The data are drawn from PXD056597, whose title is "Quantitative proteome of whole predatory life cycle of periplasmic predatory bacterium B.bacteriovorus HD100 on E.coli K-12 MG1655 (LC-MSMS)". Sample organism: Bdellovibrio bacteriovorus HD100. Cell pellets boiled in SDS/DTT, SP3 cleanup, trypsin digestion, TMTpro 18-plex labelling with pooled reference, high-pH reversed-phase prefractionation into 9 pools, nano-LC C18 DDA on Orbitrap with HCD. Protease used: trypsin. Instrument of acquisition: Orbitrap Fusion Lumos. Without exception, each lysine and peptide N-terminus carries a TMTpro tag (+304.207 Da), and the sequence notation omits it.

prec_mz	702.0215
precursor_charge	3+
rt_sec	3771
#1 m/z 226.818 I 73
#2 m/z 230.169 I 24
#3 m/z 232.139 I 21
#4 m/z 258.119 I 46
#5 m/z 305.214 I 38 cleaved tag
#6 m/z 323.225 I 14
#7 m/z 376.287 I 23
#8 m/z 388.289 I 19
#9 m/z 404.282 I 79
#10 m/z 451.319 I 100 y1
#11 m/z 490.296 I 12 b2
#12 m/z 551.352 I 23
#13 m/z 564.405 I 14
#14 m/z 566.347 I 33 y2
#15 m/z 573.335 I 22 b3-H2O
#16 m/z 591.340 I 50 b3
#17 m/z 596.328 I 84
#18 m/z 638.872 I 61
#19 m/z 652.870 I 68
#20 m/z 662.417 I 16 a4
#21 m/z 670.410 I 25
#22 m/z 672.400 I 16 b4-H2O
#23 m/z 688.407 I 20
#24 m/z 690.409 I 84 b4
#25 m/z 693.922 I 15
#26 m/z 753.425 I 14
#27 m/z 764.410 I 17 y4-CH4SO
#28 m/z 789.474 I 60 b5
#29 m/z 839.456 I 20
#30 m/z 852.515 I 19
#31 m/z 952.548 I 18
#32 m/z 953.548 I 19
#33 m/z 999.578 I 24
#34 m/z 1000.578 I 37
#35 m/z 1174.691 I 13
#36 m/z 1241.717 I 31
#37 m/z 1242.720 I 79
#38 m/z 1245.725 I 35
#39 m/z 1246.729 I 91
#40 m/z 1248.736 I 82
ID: NATVVWDDADM(+15.99)DK
Estimated probability: 99%
Also possible: nothing close
Modifications: oxidation on M11; Chemical formula: C78[13C]14H144N18[15N]4O31S; Monoisotopic mass: 2103.0440 Da; Precursor error: -0.6 ppm; Matched intensity: 29%; Bond coverage: 6 of 12; From protein: Succinylglutamic semialdehyde dehydrogenase (astD, Q6MRF6); Residues: 262-274; Observed mass: 2103.043 Da; Residues the ladder does not order: N1-A2, W6-M11